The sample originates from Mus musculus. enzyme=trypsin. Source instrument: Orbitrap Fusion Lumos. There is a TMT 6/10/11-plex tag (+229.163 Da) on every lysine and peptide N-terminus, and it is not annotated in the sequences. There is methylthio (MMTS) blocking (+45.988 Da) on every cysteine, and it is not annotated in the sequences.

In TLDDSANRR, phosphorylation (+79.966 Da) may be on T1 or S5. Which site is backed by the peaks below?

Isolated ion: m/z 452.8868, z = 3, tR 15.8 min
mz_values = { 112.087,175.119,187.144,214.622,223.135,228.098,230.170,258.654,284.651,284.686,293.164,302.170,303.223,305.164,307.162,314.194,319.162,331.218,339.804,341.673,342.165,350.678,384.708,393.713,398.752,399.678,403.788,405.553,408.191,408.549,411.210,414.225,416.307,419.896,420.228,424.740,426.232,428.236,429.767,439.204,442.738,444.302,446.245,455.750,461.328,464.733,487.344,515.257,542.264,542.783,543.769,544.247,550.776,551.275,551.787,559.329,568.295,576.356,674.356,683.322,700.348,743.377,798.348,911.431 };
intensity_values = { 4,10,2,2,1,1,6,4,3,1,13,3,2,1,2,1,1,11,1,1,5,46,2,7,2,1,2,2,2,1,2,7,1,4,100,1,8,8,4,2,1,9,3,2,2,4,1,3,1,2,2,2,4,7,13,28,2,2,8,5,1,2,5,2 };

The site of modification is S5; the peptide is TLDDS[Phospho]ANRR. It is S5, and not T1, that fits b(2) at 444.302, b(3) at 559.329 and b(4) at 674.356.

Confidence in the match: 99%
Peaks accounted for: p-H3PO4^3+ = 420.228; y(6)-H3PO4^2+ = 350.678; b(3) = 559.329; y(5)-H3PO4^2+ = 293.164; b(1) = 331.218; y(1) = 175.119; b(2) = 444.302; b(4) = 674.356; y(3)-NH3 = 428.236; whole tag = 230.170; y(4)^2+ = 258.654; y(8)-H3PO4^2+ = 464.733; immonium R-NH3 = 112.087; b(5)-H3PO4 = 743.377; b(8)-H3PO4^2+ = 542.783; a(1) = 303.223; y(3)-NH3^2+ = 214.622; y(7)-H3PO4^2+ = 408.191; a(2) = 416.307; y(3)^2+ = 223.135; y(6)-H3PO4 = 700.348; y(2)-NH3 = 314.194